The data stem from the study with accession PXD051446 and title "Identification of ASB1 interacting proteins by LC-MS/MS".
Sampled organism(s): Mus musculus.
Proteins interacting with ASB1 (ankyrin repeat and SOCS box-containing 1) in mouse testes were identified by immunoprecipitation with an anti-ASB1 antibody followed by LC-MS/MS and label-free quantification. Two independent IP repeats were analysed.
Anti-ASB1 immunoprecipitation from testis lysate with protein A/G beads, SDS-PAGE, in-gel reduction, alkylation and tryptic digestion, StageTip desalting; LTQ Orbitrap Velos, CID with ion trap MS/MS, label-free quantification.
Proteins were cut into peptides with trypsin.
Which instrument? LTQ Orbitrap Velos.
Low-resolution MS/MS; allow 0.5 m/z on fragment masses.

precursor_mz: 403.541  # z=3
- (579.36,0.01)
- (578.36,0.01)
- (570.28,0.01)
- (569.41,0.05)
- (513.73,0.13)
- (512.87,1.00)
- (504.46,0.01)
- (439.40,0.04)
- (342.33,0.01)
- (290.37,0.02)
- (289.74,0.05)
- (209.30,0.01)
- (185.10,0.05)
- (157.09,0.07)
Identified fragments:
- a_2, 157.09
- b_2, 185.10
- y_7^2, 439.40
- y_8^2, 512.87
- y_9^2, 569.41
Proposed peptide: ALFNMVDDRK - 0.90
PTMs: none
Chemical formula: C52H85N15O16S
Monoisotopic mass: 1207.6019 Da
Share of listed intensity explained: 82%
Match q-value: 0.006
Protein: Cytosolic 5'-nucleotidase 1B (Nt5c1b, Q91YE9)
Protein positions: 277-286
Protein's organism: Mus musculus
Order not shown by the fragments: N4-K10